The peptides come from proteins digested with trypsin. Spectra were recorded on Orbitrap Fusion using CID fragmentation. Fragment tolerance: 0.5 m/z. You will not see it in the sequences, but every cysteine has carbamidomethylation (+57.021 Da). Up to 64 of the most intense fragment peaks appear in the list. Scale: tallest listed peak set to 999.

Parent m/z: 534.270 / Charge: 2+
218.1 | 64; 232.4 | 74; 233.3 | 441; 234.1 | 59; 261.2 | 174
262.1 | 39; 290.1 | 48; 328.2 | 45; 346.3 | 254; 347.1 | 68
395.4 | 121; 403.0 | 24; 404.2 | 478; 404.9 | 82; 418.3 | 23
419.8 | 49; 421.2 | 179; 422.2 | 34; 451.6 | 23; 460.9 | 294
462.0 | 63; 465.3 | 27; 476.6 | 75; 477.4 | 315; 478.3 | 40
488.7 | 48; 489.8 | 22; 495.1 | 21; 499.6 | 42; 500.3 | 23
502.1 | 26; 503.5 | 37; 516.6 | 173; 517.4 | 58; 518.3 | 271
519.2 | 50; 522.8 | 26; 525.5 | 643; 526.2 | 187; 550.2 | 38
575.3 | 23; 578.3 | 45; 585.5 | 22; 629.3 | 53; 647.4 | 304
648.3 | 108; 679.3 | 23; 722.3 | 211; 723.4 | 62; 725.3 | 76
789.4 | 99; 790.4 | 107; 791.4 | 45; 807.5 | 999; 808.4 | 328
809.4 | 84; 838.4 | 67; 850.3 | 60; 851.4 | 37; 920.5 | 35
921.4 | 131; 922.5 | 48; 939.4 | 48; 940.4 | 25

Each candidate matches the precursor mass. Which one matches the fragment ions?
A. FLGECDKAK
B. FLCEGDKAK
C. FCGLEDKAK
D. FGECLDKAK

Candidate B.

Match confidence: 99%
Fragment assignments: 218.1 y2, 346.3 y3, 518.3 y5, 647.4 y6, 807.5 y7, 404.2 y7²⁺, 920.5 y8, 460.9 y8²⁺, 261.2 b2, 421.2 b3, 550.2 b4, 722.3 b6, 850.3 b7, 921.4 b8, 328.2 y3-H2O, 500.3 y5-H2O, 629.3 y6-H2O, 789.4 y7-H2O, 790.4 y7-NH3, 395.4 y7-H2O²⁺, 233.3 a2, 525.5 precursor-H2O²⁺, 422.2 b3 13C, 519.2 y5 13C, 648.3 y6 13C, 723.4 b6 13C, 791.4 y7-NH3 13C, 808.4 y7 13C, 851.4 b7 13C, 922.5 b8 13C